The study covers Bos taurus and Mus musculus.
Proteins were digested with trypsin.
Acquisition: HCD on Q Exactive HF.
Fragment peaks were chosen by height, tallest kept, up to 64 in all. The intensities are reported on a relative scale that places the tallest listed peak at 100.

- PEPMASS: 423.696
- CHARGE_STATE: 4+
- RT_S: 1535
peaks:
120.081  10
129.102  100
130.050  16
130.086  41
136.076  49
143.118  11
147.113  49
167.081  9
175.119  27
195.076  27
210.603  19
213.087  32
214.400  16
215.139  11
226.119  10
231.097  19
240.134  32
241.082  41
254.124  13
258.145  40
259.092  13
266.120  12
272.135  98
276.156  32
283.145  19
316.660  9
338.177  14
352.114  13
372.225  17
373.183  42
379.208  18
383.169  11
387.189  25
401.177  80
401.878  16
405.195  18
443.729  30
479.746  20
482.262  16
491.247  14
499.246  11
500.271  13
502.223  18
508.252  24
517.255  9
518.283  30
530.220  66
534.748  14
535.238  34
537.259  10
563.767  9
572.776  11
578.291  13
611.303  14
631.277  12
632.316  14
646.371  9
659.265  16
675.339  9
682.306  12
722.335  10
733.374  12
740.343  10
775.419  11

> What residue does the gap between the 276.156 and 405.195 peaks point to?
The gap amounts to 129.039; the matching residue is glutamate (E) at residue mass 129.043.

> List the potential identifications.
RDEEEEEEKLEEK (0.99)

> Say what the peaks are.
129.102 = y1-H2O | 130.086 = y1-NH3 | 147.113 = y1 | 231.097 = EE-CO internal | 241.082 = EE-H2O internal | 254.124 = b2-H2O | 258.145 = y2-H2O | 259.092 = EE internal | 272.135 = b2 | 276.156 = y2 | 373.183 = a3 | 379.208 = y6-H2O++ | 383.169 = b3-H2O | 387.189 = y3-H2O | 401.177 = b3 | 405.195 = y3 | 443.729 = y7-H2O++ | 500.271 = y4-H2O | 502.223 = a4 | 508.252 = y8-H2O++ | 517.255 = y8++ | 518.283 = y4 | 530.220 = b4 | 572.776 = y9-H2O++ | 646.371 = y5 | 659.265 = b5 | 775.419 = y6

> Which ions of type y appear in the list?
y1, y2, y3, y4, y5, y6 and y8.

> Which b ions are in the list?
b2, b3, b4 and b5.